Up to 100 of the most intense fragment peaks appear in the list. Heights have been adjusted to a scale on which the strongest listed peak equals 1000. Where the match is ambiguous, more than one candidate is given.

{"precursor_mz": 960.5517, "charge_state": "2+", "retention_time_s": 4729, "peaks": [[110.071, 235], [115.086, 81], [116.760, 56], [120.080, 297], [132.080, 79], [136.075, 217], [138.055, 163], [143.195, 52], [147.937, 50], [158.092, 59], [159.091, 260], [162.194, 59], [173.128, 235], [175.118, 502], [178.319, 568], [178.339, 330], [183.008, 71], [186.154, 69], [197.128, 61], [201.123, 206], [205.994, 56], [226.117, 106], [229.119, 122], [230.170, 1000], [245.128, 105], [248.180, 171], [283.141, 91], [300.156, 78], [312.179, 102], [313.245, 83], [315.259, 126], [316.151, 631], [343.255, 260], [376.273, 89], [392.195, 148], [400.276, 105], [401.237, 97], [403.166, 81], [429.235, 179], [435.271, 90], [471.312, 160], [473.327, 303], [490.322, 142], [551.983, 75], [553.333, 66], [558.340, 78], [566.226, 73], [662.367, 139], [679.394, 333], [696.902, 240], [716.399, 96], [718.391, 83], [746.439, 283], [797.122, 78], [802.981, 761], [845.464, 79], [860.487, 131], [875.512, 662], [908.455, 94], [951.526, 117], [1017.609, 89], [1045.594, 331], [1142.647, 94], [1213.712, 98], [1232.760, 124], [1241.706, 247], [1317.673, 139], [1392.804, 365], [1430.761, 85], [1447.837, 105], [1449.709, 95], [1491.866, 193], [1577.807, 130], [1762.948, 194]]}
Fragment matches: {"y1": 175.118, "y3": 435.271, "y5": 679.394, "y7": 875.512, "y8": 1232.760, "y9": 1392.804, "y9^2+": 696.902, "y10": 1491.866, "y10^2+": 746.439, "y11^2+": 802.981, "y12^2+": 860.487, "b2": 201.123, "b3": 316.151, "b4": 429.235, "b7": 1045.594, "b8": 1142.647, "b9": 1241.706, "y1-17": 158.092, "y5-17": 662.367, "a2": 173.128, "a4": 401.237, "a9": 1213.712, "int PV": 197.128, "int LD": 229.119, "int PF": 245.128, "int PFF": 392.195, "immonium F": 120.080, "tag ion": 230.170}
Proposed sequence: SLDIVC(+57.02)K(+229.16)PVPFFLR
Conf.: confident, 99%
Modifications: carbamidomethylation on C6 and a TMT 6/10/11-plex tag on K7
Precursor mass error: -0.9 ppm
Intensity explained: 57%
Bonds covered: 10 of 13
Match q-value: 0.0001
Protein match: Large ribosomal subunit protein uL15m (MRPL15, Q9P015)
Location: 183-196
Measured neutral mass: 1919.089 Da
Order not fixed by the main ion series: S1-L2, P10-F11, F12-L13

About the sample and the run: The sample was taken from Homo sapiens. The sample: material: cultured cells. Proteins were digested with trypsin. Which instrument and fragmentation? Orbitrap Fusion Lumos and HCD.